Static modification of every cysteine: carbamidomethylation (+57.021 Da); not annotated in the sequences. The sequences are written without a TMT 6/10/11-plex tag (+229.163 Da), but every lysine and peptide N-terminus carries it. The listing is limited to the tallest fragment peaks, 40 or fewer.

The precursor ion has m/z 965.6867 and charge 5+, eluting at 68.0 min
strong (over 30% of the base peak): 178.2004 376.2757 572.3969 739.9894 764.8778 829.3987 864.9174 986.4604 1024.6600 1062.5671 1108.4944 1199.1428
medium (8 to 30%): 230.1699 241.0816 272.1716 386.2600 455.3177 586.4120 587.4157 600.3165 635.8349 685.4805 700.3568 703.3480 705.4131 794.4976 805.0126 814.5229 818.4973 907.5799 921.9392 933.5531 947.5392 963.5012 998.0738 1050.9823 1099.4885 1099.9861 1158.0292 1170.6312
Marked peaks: 376.28 (y1 +K); 572.40 (y3 +PV); 685.48 (y4 +L); 814.52 (y5 +E); 1024.66 (y7 +PI); 739.99 (y9++ +PK); 933.55 (y12++ +EEE); 998.07 (y13++ +E); 1170.63 (y16++ +DET); 1199.14 (y17++ +G); 705.41 (b4); 818.50 (b5 +L); 947.54 (b6 +E); 1062.57 (b7 +D); 600.32 (b8++ +H); 635.83 (b9++ +A); 700.36 (b10++ +E); 764.88 (b11++ +E); 829.40 (b12++ +E); 864.92 (b13++ +A); 921.94 (b14++ +N); 986.46 (b15++ +E); 1050.98 (b16++ +E); 1108.49 (b17++ +D); 1158.03 (b18++ +V); 1099.49 (b17-H2O++); 1099.99 (b17-NH3++); 455.32 (internal PK); 794.50 (internal PKPIE); 907.58 (internal PKPIEL); 230.17 (cleaved tag)
Match: LQAYLEDHAEEEANEEDVLGDETEEEEPKPIELPVK (prob. 0.99)
Modified residues: only the fixed ones | Molecular formula: C202[13C]12H334N45[15N]3O77 | Matched intensity: 87% | Backbone bonds with an ion: 25 of 35 | Organism: Mus musculus

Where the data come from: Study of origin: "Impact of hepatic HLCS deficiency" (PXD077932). This one is from Mus musculus. Experimental condition: run type: fraction series; material: liver; genotype: Hlcs floxed; time: 24 h fasted; tmt mix: eGFP-injected control and iCre-injected Hlcs liver knockout; fraction: 14. Protein cleavage by trypsin. For these measurements the instrument was Orbitrap Fusion Lumos and fragmentation was done by HCD.